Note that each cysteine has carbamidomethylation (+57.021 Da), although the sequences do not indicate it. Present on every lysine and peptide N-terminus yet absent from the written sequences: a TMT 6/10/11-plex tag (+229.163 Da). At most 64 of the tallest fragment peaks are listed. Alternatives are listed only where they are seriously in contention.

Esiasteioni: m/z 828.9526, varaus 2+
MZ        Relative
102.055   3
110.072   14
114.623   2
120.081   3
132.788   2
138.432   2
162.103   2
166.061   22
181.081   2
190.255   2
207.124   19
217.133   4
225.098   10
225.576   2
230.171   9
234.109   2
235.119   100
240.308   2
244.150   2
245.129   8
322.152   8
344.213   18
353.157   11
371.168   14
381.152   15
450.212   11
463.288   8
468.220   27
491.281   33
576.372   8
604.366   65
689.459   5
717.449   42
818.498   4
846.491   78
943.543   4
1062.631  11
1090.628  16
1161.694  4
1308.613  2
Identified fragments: 234.11 is y2, 371.17 is y3, 468.22 is y4, 344.21 is b1, 491.28 is b2, 604.37 is b3, 717.45 is b4, 846.49 is b5, 943.54 is b6, 353.16 is y3-H2O, 450.21 is y4-H2O, 463.29 is a2, 576.37 is a3, 689.46 is a4, 818.50 is a5, 207.12 is int PH-CO, 217.13 is int PF-CO, 225.10 is int HS, 235.12 is int PH, 245.13 is int PF, 322.15 is int PHS, 102.06 is imm(E), 110.07 is imm(H), 120.08 is imm(F), 230.17 is tag ion
Best candidate: NFLIEPFVPHSQ
Certainty: confident
Next best: -
Elemental formula: C76[13C]4H118N17[15N]O20 | Calculated monoisotopic mass: 1655.8874 Da | Mass error: +1.9 ppm | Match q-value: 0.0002 | Species: Homo sapiens | Neutral mass: 1655.891 Da | Cleavage: one end was not made by the enzyme

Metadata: The sample comes from Homo sapiens. Kinobeads competition pull-down with PARP inhibitors (olaparib, talazoparib, niraparib) in a lysate mix of human cell lines and placenta, in a 9-point dose-response with TMT quantification. The aim is to find kinase off-targets of each inhibitor. Conditions of this sample: material: lysate mix of HEK293, K-562, HepG2 cells and placenta; method: kinobeads pull-down, TMT labelled. Proteins were cut into peptides with trypsin.